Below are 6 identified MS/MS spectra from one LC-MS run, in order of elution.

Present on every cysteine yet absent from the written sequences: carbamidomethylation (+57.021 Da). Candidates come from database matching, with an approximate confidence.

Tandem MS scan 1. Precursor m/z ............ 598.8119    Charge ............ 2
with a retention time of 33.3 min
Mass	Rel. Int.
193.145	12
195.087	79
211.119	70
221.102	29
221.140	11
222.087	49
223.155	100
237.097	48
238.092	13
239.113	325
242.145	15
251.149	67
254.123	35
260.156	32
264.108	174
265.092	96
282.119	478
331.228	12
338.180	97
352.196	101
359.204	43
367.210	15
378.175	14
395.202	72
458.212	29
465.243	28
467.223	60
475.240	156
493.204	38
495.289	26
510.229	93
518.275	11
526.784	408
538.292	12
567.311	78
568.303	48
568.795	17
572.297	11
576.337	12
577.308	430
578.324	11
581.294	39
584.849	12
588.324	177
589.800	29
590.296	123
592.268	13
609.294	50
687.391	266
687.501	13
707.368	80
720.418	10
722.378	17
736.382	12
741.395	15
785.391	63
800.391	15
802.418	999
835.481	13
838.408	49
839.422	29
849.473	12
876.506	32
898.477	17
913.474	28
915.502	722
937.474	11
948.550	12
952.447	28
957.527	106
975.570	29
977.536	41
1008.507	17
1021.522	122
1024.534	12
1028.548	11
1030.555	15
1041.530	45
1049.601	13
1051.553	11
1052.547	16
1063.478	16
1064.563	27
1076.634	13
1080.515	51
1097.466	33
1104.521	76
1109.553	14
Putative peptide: [Carbamyl]-THIDVIHYR
Posterior probability: 99%
Mass error: -0.5 ppm | Order not shown by the fragments: Y8-R9
Ion assignments:
338.180: y2
475.240: y3
588.324: y4
687.391: y5
802.418: y6
915.502: y7
526.784: y8^2
282.119: b2
395.202: b3
510.229: b4
609.294: b5
722.378: b6
458.212: y3-17
785.391: y6-17
898.477: y7-17
518.275: y8-17^2
264.108: b2-18
254.123: a2
367.210: a3
589.800: prec-18^2
590.296: prec-17^2
223.155: int(HI-28)
251.149: int(HI)
465.243: int(HIDV)

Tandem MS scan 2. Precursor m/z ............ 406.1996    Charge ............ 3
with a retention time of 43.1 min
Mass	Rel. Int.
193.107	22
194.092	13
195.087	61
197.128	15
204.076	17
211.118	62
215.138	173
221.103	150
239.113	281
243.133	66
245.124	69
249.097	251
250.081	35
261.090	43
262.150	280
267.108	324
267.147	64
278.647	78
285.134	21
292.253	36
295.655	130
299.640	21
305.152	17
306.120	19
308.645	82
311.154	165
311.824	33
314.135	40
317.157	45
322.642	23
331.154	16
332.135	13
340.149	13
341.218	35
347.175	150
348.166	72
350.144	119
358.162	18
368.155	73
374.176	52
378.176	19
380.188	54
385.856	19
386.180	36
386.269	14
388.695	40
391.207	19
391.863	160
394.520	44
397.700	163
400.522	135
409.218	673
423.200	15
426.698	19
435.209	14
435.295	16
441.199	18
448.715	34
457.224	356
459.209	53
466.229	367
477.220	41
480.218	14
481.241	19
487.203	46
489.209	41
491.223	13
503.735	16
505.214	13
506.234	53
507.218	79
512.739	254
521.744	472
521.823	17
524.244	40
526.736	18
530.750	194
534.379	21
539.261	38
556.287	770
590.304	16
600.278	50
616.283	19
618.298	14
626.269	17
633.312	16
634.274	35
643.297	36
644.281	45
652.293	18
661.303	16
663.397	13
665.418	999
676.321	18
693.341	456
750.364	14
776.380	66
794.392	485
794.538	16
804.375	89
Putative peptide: [Carbamyl]-LEHTHFFSR
Posterior probability: 99%
Mass error: -1.3 ppm | Order not shown by the fragments: none
Ion assignments:
262.150: y2
409.218: y3
556.287: y4
278.647: y4^2
693.341: y5
347.175: y5^2
794.392: y6
397.700: y6^2
466.229: y7^2
311.154: y7^3
530.750: y8^2
423.200: b3
524.244: b4
661.303: b5
331.154: b5^2
521.744: b8^2
245.124: y2-17
391.207: y3-18
539.261: y4-17
676.321: y5-17
776.380: y6-18
388.695: y6-18^2
457.224: y7-18^2
506.234: b4-18
643.297: b5-18
512.739: b8-18^2
633.312: a5
400.522: prec-17^3
211.118: int(HT-28)
221.103: int(HT-18)
239.113: int(HT)
249.097: int(EH-18)
267.108: int(EH)
285.134: int(HF)
350.144: int(EHT-18)
368.155: int(EHT)
386.180: int(THF)
505.214: int(EHTH)

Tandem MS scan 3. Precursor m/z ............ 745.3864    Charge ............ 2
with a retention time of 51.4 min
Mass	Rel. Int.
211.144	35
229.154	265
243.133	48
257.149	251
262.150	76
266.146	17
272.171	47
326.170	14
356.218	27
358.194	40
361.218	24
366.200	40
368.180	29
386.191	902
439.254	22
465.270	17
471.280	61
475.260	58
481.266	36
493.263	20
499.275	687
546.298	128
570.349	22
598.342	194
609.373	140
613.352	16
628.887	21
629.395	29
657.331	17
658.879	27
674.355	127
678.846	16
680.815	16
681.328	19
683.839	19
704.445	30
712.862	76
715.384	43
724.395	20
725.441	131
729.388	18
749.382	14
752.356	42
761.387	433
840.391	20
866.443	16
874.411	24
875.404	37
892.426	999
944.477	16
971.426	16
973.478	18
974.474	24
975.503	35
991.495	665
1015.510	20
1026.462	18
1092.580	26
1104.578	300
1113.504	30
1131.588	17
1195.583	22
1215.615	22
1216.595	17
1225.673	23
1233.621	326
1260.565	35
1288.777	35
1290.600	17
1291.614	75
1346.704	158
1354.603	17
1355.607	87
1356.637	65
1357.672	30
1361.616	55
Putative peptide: [Carbamyl]-DVKLVMSQANVSR
Posterior probability: 90%
Mass error: -9.1 ppm | Order not shown by the fragments: D1-K3, S12-R13
Ion assignments:
262.150: y2
361.218: y3
475.260: y4
546.298: y5
674.355: y6
761.387: y7
892.426: y8
991.495: y9
1104.578: y10
729.388: b6
944.477: b8
657.331: y6-17
874.411: y8-18
875.404: y8-17
973.478: y9-18
974.474: y9-17

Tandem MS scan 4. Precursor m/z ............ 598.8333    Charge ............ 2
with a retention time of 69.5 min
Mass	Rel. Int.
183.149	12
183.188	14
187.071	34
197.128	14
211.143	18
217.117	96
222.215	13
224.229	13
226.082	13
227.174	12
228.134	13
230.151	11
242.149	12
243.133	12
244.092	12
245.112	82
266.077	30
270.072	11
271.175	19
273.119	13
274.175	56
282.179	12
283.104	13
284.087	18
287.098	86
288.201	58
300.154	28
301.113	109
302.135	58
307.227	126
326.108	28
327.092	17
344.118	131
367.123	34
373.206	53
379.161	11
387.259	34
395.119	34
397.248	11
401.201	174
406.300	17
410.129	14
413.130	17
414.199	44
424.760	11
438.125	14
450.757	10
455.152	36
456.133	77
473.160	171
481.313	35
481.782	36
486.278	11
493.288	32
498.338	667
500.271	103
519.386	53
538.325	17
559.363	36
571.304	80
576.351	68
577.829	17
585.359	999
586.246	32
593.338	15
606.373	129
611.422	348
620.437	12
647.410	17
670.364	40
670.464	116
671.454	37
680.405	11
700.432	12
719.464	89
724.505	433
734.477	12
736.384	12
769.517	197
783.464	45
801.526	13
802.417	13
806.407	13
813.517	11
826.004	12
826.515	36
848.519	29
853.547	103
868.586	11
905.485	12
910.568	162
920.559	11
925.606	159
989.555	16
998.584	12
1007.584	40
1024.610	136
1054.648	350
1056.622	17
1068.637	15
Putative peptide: [Carbamyl]-ENGELLPILR
Posterior probability: 99%
Mass error: -3.4 ppm | Order not shown by the fragments: P7-I8, L9-R10
Ion assignments:
288.201: y2
498.338: y4
611.422: y5
724.505: y6
853.547: y7
910.568: y8
1024.610: y9
287.098: b2
344.118: b3
473.160: b4
586.246: b5
271.175: y2-17
481.313: y4-17
1007.584: y9-17
270.072: b2-17
326.108: b3-18
327.092: b3-17
455.152: b4-18
456.133: b4-17
283.104: int(NGE-18)
300.154: int(GEL)
301.113: int(NGE)
414.199: int(NGEL)

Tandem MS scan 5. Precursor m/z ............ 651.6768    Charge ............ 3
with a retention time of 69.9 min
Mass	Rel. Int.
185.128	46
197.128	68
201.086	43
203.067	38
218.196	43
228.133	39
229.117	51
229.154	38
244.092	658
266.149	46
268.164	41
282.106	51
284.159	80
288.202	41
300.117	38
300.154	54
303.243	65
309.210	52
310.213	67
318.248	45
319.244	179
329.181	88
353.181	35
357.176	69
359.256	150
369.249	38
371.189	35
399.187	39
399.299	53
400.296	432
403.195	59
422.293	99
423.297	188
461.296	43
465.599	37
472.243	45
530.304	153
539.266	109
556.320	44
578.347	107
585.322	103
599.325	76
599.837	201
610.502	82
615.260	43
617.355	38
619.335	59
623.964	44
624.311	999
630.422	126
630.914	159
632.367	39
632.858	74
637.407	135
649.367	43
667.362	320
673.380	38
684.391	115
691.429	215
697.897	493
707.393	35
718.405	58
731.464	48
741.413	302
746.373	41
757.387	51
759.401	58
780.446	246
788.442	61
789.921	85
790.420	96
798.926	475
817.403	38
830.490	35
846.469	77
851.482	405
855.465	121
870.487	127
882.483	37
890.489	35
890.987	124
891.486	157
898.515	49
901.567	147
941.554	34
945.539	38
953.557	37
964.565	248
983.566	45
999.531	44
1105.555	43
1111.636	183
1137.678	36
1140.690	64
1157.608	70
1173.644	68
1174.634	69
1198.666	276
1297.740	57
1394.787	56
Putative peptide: [Carbamyl]-EAIDSPVSFLALHNQIR
Posterior probability: 99%
Mass error: -1.5 ppm | Order not shown by the fragments: N14-Q15, I16-R17
Ion assignments:
288.202: y2
530.304: y4
667.362: y5
780.446: y6
851.482: y7
964.565: y8
1111.636: y9
556.320: y9^2
1198.666: y10
599.837: y10^2
1297.740: y11
649.367: y11^2
1394.787: y12
697.897: y12^2
741.413: y13^2
798.926: y14^2
855.465: y15^2
890.987: y16^2
244.092: b2
357.176: b3
789.921: y14-18^2
790.420: y14-17^2
846.469: y15-18^2
329.181: a3
185.128: int(AI)
197.128: int(PV)
203.067: int(DS)
229.117: int(ID)
266.149: int(SPV-18)
282.106: int(DSP-18)
284.159: int(SPV)
300.117: int(DSP)
300.154: int(AID)
371.189: int(SPVS)
399.187: int(DSPV)
891.486: y16^2 iso1

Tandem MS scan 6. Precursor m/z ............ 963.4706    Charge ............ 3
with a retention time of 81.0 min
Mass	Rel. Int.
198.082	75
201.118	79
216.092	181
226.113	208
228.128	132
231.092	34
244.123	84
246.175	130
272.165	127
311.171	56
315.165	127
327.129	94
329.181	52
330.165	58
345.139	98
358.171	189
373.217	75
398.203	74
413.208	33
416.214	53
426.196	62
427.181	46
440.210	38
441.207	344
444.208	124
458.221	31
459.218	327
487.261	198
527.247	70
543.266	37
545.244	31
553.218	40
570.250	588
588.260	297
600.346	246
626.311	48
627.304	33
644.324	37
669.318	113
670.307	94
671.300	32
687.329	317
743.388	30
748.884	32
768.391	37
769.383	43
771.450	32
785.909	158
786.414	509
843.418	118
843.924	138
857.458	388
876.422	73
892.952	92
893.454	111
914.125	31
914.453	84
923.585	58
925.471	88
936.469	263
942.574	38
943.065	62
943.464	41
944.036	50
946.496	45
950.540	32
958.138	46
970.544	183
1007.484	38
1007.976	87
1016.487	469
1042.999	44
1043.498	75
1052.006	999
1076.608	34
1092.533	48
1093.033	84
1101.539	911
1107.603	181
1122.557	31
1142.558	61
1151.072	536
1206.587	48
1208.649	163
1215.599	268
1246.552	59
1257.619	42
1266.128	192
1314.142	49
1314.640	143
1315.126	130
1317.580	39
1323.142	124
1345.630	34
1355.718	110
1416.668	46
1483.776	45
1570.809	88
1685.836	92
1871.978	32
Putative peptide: [Carbamyl]-SINTEVVACSVDSQFTHLAWINTPR
Posterior probability: 99%
Mass error: -0.8 ppm | Order not shown by the fragments: S1-I2, V7-C9, A19-W20, T23-R25
Ion assignments:
373.217: y3
487.261: y4
600.346: y5
857.458: y7
970.544: y8
1107.603: y9
1208.649: y10
1355.718: y11
1483.776: y12
1570.809: y13
785.909: y13^2
1685.836: y14
843.418: y14^2
892.952: y15^2
936.469: y16^2
1101.539: y19^2
1151.072: y20^2
1215.599: y21^2
1266.128: y22^2
1323.142: y23^2
358.171: b3
459.218: b4
588.260: b5
687.329: b6
1092.533: y19-18^2
1093.033: y19-17^2
1142.558: y20-17^2
1206.587: y21-18^2
1314.142: y23-18^2
441.207: b4-18
570.250: b5-18
669.318: b6-18
670.307: b6-17
768.391: b7-18
311.171: int(INT-18)
327.129: int(NTE-18)
329.181: int(INT)
330.165: int(TEV)
345.139: int(NTE)
444.208: int(NTEV)
458.221: int(INTE)
843.924: y14^2 iso1
893.454: y15^2 iso1
1314.640: y23-18^2 iso1

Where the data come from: The sample under study is from Homo sapiens. Experimental condition: strain: BT-474; material: cultured breast cancer cells; extract: full proteome, hydrophilic strong anion exchange fractionation; fraction: 9. Digestion enzyme: trypsin. The fragmentation method was HCD.